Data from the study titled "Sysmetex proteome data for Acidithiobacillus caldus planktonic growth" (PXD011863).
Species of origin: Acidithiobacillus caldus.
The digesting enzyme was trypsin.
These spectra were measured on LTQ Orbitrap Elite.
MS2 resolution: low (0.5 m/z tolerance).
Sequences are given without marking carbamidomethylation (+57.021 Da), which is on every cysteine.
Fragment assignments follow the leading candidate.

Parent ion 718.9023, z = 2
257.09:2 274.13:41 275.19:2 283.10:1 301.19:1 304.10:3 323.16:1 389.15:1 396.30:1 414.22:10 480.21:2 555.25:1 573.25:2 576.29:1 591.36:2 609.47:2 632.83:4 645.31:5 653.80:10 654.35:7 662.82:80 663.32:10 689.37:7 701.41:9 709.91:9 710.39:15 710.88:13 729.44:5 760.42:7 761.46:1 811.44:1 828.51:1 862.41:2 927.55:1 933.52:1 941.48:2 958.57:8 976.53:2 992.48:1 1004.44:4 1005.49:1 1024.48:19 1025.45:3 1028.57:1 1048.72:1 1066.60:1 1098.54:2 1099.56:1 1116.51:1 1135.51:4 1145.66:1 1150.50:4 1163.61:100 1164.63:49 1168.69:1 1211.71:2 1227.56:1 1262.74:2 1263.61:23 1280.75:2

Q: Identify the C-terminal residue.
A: R, that is, arginine.

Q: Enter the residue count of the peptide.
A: It has 13 residues.

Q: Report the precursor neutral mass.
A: That works out to 1435.790 Da: (m/z − 1.00728) × 2.

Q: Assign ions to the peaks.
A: 257.09 is y2-NH3, 274.13 is y2, 304.10 is b3-H2O, 709.91 is prec-H2O 2+, 710.88 is prec-NH3 2+, 729.44 is y6, 1135.51 is a11, 1163.61 is b11, 1164.63 is b11 M+1, 1262.74 is b12

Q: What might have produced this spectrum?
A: HAISTVVPSRDVR
Estimated confidence: firm, 99%

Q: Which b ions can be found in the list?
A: b11 and b12.

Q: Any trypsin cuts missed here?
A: 1, namely after R10.

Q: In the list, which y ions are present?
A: y2 and y6.

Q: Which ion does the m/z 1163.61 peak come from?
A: m/z 1163.61 corresponds to b11, i.e. the first 11 residues (HAISTVVPSRD), charge 1+.